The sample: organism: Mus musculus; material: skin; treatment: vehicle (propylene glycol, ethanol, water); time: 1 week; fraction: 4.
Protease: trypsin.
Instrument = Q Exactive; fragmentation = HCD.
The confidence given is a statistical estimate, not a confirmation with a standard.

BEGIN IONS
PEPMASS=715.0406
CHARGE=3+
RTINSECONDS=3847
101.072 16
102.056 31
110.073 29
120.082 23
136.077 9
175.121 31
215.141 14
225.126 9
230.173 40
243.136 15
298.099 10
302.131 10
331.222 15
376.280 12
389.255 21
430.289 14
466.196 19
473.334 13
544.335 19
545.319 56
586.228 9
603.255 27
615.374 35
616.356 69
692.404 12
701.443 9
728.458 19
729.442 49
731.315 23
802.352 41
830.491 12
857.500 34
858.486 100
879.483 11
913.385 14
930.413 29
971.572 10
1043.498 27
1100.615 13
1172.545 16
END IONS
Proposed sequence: (+229.16)-TVN(+0.98)ALEIELQAQHC(+57.02)MR (secure, 98%)
Calculated mass: 2142.0764 Da; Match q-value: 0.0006; Precursor neutral mass: 2142.100 Da; Residues whose order the peaks leave open: C14-M15
Explained peaks: 101.072: imm. Q, 102.056: imm. E, 110.073: imm. H, 175.121: y1, 215.141: internal-LE-CO, 225.126: internal-LE-H2O, 230.173: cleaved tag, 243.136: internal-LE, 298.099: internal-HC(+57.02), 302.131: y4++, 331.222: b1, 430.289: b2, 466.196: y3, 545.319: b3, 586.228: y4-NH3, 603.255: y4, 616.356: b4, 701.443: a5, 729.442: b5, 731.315: y5, 802.352: y6, 830.491: a6, 858.486: b6, 913.385: y7-NH3, 930.413: y7, 971.572: b7, 1043.498: y8, 1100.615: b8, 1172.545: y9